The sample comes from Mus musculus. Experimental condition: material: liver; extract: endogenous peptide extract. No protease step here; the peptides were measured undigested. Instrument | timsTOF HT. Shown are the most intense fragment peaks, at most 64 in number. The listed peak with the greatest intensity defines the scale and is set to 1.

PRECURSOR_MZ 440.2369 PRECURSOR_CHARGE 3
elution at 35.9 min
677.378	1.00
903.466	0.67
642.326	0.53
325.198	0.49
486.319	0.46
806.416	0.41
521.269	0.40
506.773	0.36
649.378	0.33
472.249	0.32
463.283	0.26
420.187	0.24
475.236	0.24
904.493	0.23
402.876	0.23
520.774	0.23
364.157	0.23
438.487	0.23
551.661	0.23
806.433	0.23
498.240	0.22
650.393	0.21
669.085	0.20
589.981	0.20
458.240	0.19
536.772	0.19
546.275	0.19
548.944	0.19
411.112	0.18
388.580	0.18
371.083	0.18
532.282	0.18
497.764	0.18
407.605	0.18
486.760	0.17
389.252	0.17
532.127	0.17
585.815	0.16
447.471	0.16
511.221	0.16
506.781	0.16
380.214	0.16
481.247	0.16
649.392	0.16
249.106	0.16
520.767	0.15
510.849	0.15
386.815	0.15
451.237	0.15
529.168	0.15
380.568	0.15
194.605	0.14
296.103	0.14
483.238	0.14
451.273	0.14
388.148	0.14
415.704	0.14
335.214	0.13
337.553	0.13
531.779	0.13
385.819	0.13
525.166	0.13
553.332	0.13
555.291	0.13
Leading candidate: PLRFYPEHFL
Posterior probability: 0.90
Modifications: none | Formula: C66H91N15O14 | Theoretical neutral mass: 1317.6870 Da | Precursor error: +1.4 ppm | Bond coverage: 3 of 9 | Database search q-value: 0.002 | Neutral mass: 1317.689 Da | Order taken from the database: P1-Y5, P6-E7, F9-L10
Identified fragments: 677.378 b5 | 903.466 b7 | 642.326 y5 | 649.378 a5 | 546.275 y8-NH3²⁺ | 520.767 b8²⁺